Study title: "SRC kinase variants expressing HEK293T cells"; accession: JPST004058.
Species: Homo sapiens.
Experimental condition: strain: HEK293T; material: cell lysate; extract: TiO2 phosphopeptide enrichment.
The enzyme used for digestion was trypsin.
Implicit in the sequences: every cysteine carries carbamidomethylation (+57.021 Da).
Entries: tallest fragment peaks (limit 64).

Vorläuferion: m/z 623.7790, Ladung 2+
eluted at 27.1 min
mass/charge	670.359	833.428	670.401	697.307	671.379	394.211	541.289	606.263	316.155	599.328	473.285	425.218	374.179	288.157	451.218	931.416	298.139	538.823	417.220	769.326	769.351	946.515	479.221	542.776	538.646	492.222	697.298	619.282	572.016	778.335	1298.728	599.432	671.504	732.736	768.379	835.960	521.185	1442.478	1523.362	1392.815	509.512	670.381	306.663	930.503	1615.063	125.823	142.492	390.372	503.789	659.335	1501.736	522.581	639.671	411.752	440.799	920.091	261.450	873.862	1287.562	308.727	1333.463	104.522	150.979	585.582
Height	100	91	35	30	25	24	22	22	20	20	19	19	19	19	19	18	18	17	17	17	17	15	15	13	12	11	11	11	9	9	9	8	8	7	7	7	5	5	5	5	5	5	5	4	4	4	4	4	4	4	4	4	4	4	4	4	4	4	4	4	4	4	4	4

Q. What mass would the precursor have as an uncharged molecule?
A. 1245.543 Da, i.e. (m/z − 1.00728) × 2.

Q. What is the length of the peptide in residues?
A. A total of 11 residues.

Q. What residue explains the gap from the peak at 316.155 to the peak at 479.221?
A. Measured gap 163.066 versus residue mass 163.063: a match to tyrosine (Y).

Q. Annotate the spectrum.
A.
288.157	a3
316.155	b3
417.220	y8-H3PO4 2+
473.285	y4
479.221	b4
599.328	y6-H3PO4
619.282	b6-H3PO4
697.307	y6
931.416	y8
946.515	y9-H3PO4

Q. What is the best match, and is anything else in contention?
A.
  DSLYAS[Phospho]GANLR, probability 0.99

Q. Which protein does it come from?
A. Adhesion G protein-coupled receptor L1 (ADGRL1, O94910), residues 1382 to 1392.

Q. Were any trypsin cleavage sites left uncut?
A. Zero.